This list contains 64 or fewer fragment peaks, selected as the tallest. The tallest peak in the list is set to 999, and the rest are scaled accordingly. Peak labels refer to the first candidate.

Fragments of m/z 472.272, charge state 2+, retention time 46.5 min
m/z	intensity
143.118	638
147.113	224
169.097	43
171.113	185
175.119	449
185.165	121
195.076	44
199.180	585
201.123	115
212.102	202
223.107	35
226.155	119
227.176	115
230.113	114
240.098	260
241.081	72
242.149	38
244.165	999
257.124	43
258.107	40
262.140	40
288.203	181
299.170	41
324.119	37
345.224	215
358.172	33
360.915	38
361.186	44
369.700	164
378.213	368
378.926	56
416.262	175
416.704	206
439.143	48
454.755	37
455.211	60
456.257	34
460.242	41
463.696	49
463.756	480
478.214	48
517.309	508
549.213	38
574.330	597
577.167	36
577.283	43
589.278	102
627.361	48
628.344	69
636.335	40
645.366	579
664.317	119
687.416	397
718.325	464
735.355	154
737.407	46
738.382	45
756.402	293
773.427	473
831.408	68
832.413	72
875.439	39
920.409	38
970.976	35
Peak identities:
ion	m/z
y1 +R	175.119
y2 +I	288.203
y3 +Q	416.262
y4 +T	517.309
y5 +Q	645.366
y6 +Q	773.427
b2 +GL	171.113
b3 +Q	299.170
y5-H2O	627.361
y5-NH3	628.344
y6-NH3	756.402
y6-H2O 2+	378.213
a2	143.118
precursor-NH3 2+	463.756
int QT-H2O	212.102
int QT	230.113
int LQ	242.149
int QQ	257.124
int QQT	358.172
Top hit: GLQQTQIR, secure
Monoisotopic mass: 942.5247 Da; Intensity explained: 44%; Backbone bonds with an ion: 6 of 7; Measured neutral mass: 942.529 Da

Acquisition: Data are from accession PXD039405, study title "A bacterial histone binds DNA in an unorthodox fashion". The peptides come from proteins digested with trypsin. Fragmentation method: HCD.